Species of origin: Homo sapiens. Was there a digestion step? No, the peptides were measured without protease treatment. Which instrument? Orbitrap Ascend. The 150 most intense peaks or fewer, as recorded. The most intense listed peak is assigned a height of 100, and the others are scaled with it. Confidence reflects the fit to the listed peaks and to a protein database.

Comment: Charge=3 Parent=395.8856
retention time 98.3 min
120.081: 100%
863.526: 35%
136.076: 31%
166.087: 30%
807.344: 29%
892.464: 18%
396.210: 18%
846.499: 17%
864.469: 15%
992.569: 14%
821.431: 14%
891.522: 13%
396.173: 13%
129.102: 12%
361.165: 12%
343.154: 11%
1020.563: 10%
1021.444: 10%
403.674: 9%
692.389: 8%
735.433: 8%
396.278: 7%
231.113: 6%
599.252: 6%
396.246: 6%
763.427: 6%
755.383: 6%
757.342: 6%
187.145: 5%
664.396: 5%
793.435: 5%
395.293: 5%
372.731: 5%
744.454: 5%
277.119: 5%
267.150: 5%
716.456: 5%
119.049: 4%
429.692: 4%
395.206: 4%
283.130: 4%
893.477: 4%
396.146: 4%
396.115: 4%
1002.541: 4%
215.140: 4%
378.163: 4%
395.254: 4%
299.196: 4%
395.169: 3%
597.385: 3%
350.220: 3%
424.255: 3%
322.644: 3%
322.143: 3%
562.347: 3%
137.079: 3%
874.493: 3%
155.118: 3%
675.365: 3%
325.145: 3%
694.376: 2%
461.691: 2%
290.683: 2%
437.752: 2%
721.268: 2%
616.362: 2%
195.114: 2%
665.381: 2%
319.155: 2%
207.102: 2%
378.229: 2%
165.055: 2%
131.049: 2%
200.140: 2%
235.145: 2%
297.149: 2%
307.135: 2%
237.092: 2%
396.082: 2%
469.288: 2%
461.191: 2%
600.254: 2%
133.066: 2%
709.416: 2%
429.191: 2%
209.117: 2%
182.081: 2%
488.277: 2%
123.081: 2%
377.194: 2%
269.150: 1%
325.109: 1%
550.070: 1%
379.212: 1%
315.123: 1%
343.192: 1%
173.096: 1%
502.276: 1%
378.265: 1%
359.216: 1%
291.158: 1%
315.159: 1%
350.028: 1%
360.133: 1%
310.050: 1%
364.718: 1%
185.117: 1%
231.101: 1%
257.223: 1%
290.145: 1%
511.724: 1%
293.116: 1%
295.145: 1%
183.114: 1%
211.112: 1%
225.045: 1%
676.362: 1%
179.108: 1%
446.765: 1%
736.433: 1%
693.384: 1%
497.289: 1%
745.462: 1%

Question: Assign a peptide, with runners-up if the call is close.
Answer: KAQLRFFEF
How sure: very high

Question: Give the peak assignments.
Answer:
m/z 120.081: immonium F
m/z 166.087: y1
m/z 183.114: b2-NH3
m/z 200.140: b2
m/z 277.119: y2-H2O
m/z 290.683: b5-NH3(2+)
m/z 299.196: b5(2+)
m/z 372.731: b6(2+)
m/z 424.255: b4-NH3
m/z 437.752: b7-NH3(2+)
m/z 469.288: internal-AQLR
m/z 502.276: b8-NH3(2+)
m/z 597.385: b5
m/z 716.456: a6
m/z 744.454: b6
m/z 745.462: b6 isotope
m/z 863.526: a7
m/z 874.493: b7-NH3
m/z 891.522: b7
m/z 992.569: a8
m/z 1020.563: b8

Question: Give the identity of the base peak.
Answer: The peak at m/z 120.081 is assigned to immonium F, which represents the immonium ion of phenylalanine.

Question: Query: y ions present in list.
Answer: y1.